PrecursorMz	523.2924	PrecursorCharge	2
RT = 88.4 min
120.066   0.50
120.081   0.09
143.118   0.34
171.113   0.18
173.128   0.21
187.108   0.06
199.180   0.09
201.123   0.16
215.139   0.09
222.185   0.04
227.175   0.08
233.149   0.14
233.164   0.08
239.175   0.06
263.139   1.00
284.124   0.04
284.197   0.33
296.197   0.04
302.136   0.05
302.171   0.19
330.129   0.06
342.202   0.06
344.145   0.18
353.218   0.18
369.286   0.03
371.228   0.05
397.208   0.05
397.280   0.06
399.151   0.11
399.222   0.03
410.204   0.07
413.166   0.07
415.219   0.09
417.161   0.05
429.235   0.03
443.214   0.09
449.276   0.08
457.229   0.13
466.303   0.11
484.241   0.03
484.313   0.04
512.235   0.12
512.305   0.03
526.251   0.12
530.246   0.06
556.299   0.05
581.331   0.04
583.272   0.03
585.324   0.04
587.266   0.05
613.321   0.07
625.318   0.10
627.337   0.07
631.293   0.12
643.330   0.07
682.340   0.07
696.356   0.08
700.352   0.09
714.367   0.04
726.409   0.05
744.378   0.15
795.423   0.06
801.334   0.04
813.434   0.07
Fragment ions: 120.066 (y1 +T), 233.149 (y2 +L), 171.113 (b2 +GL), 284.197 (b3 +I), 397.280 (b4 +L), 512.305 (b5 +D), 627.337 (b6 +D), 726.409 (b7 +V), 813.434 (b8 +S), 215.139 (y2-H2O), 302.171 (y3-H2O), 631.293 (y6-H2O), 744.378 (y7-H2O), 795.423 (b8-H2O), 143.118 (a2), 369.286 (a4), 484.313 (a5), 284.124 (int. DVS-H2O), 302.136 (int. DVS), 330.129 (int. DDV), 342.202 (int. ILD), 344.145 (int. LDD), 415.219 (int. DVSL), 417.161 (int. DDVS), 443.214 (int. LDDV), 457.229 (int. ILDD)
Likeliest peptide: GLILDDVSLT
Certainty: secure, 99%
Modifications: none | Molecular formula: C46H80N10O17 | Calculated mass: 1044.5703 Da | Error: -0.0 ppm | Intensity explained: 46% | Taxon: Homo sapiens

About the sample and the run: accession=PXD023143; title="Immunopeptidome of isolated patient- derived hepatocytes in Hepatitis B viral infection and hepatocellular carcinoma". The sample was obtained from Homo sapiens. Conditions of this sample: extract: HLA-I bound peptides (immunoprecipitation). The peptides went into the measurement without being digested by a protease. Instrument: Orbitrap Fusion Lumos; fragmentation: HCD.